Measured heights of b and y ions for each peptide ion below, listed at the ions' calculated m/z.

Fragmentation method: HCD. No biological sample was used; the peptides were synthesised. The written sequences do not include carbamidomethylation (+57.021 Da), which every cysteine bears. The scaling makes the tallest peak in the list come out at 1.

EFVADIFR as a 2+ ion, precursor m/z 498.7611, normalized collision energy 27
BEGIN PEAKS
    [175.119, 0.05] "y1"
    [277.118, 0.21] "b2"
    [311.171, 0.01] "y5++"
    [322.187, 0.15] "y2"
    [360.706, 0.07] "y6++"
    [376.187, 0.03] "b3"
    [434.240, 0.01] "y7++"
    [435.271, 0.22] "y3"
    [447.224, 0.01] "b4"
    [550.298, 0.49] "y4"
    [562.251, 0.01] "b5"
    [621.336, 1.00] "y5"
    [720.404, 0.46] "y6"
    [867.472, 0.02] "y7"
END PEAKS

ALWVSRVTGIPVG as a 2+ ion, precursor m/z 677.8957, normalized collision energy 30
BEGIN PEAKS
    [175.108, 0.05] "y2"
    [185.128, 0.02] "b2"
    [272.160, 1.00] "y3"
    [371.208, 0.05] "b3"
    [385.245, 0.02] "y4"
    [485.777, 0.02] "b9++"
    [542.319, 0.01] "b10++"
    [590.846, 0.01] "b11++"
    [713.409, 0.04] "b6"
    [798.483, 0.01] "y8"
    [812.478, 0.02] "b7"
    [885.515, 0.08] "y9"
    [913.525, 0.05] "b8"
    [970.547, 0.15] "b9"
    [984.584, 0.08] "y10"
    [1083.631, 0.87] "b10"
    [1170.663, 0.04] "y11"
END PEAKS

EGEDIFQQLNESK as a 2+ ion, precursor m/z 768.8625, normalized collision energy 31
BEGIN PEAKS
    [147.113, 0.13] "y1"
    [187.071, 0.12] "b2"
    [234.145, 0.32] "y2"
    [316.114, 0.07] "b3"
    [363.187, 0.09] "y3"
    [431.141, 0.26] "b4"
    [477.230, 0.38] "y4"
    [497.254, 0.02] "y8++"
    [544.225, 0.07] "b5"
    [590.314, 0.29] "y5"
    [691.293, 0.02] "b6"
    [718.373, 0.31] "y6"
    [819.352, 0.02] "b7"
    [846.432, 0.35] "y7"
    [947.411, 0.01] "b8"
    [993.500, 1.00] "y8"
    [1106.584, 0.16] "y9"
    [1221.611, 0.19] "y10"
    [1350.654, 0.02] "y11"
END PEAKS